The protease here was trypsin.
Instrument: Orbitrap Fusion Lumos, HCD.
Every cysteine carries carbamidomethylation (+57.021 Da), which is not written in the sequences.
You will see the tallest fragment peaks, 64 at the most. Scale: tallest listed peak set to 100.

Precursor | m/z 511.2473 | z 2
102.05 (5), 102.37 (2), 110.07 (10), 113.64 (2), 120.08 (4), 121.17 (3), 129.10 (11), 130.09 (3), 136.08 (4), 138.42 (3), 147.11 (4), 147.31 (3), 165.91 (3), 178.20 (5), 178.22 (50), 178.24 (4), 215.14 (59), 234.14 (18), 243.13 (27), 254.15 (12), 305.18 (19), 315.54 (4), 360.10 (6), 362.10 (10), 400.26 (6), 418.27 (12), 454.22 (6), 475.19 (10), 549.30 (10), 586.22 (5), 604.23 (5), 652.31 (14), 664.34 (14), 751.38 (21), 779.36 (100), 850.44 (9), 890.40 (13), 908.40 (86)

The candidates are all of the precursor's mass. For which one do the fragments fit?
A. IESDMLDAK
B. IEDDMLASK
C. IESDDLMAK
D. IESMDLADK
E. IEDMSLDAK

(B)

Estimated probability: 0.99
Marked peaks:
* 102.05 = imm. E
* 129.10 = y1-H2O
* 130.09 = y1-NH3
* 147.11 = y1
* 215.14 = a2
* 234.14 = y2
* 243.13 = b2
* 305.18 = y3
* 360.10 = internal EDD
* 362.10 = internal DDM
* 400.26 = y4-H2O
* 418.27 = y4
* 475.19 = internal DDML
* 549.30 = y5
* 586.22 = b5-H2O
* 604.23 = b5
* 664.34 = y6
* 779.36 = y7
* 890.40 = y8-H2O
* 908.40 = y8